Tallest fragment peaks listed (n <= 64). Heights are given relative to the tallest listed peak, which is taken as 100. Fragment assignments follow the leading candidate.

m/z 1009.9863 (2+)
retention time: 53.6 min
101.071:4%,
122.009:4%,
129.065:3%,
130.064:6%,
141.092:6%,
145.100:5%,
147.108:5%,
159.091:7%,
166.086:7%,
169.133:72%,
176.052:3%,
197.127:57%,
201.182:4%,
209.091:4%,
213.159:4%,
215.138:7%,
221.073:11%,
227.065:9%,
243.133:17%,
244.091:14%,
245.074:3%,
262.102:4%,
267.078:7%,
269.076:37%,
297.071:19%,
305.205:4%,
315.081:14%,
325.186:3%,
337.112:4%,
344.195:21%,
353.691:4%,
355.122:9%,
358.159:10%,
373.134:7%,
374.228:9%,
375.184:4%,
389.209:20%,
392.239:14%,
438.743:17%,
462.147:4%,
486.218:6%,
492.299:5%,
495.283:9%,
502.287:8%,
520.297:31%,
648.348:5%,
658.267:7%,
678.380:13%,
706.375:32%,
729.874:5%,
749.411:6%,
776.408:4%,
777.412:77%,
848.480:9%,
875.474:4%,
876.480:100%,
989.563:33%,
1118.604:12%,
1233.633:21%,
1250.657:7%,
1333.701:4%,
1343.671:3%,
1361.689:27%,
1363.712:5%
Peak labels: 166.086 -> y1 | 315.081 -> y2 | 462.147 -> y3 | 658.267 -> y5 | 392.239 -> b1 | 520.297 -> b2 | 706.375 -> b3 | 777.412 -> b4 | 876.480 -> b5 | 989.563 -> b6 | 1118.604 -> b7 | 1233.633 -> b8 | 1361.689 -> b9 | 297.071 -> y2-H2O | 502.287 -> b2-H2O | 1343.671 -> b9-H2O | 492.299 -> a2 | 678.380 -> a3 | 848.480 -> a5 | 1333.701 -> a9 | 169.133 -> int. PV-CO | 197.127 -> int. PV | 213.159 -> int. VI | 215.138 -> int. IE-CO | 227.065 -> int. ED-H2O | 243.133 -> int. IE | 244.091 -> int. DQ | 245.074 -> int. ED | 325.186 -> int. QPV | 344.195 -> int. PVF | 355.122 -> int. EDQ-H2O | 358.159 -> int. IED | 373.134 -> int. EDQ | 486.218 -> int. IEDQ | 101.071 -> imm(Q) | 159.091 -> imm(W)
Putative peptide: (+304.21)-SQWAVIEDQPVFC(+45.99)F, probability 99%
Molecular formula: C86[13C]7H135N20[15N]O25S2
Calculated monoisotopic mass: 2017.9585 Da
Error: -0.2 ppm
Share of listed intensity explained: 77%
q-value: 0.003
Observed mass: 2017.958 Da
Cleavage: one end was not made by the enzyme

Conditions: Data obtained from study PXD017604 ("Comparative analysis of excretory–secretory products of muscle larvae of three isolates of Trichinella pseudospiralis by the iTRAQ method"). Derived from Trichinella pseudospiralis. Excretory-secretory products of muscle larvae from three geographic isolates of Trichinella pseudospiralis (Russia, USA, Australia) were compared by iTRAQ-based quantitative proteomics. Each isolate was labelled with two iTRAQ channels, and all six were pooled, so every run holds all isolates. Digest: trypsin. Run on Q Exactive.